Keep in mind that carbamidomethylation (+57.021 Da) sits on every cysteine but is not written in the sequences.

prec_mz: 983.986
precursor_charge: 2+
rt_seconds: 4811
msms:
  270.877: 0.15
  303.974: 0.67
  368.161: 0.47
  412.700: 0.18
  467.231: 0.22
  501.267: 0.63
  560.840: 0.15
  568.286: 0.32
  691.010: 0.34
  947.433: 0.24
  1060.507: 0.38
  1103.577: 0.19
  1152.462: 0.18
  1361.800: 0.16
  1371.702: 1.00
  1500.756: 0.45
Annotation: y(4) = 501.267, y(8) = 947.433, y(9) = 1060.507, y(12) = 1371.702, y(13) = 1500.756, b(3) = 368.161, b(4) = 467.231
Best match: GYFVEPTIIETTDPQEK - fairly confident
Mods: none
Intensity explained: 59%
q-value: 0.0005
Source protein: Delta-1-pyrroline-5-carboxylate dehydrogenase, mitochondrial (aldh4a1, Q7SY23)
Position in protein: 419-435
Protein's organism: Danio rerio
Neutral mass: 1965.957 Da

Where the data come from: Organism(s): Danio rerio. Sample conditions: material: photoreceptor outer segments (retina); genotype: wild type sibling; time: adult, 5 months; extract: sucrose gradient enriched outer segments. The enzyme used for digestion was trypsin. MS/MS on Q Exactive HF, fragmentation by HCD.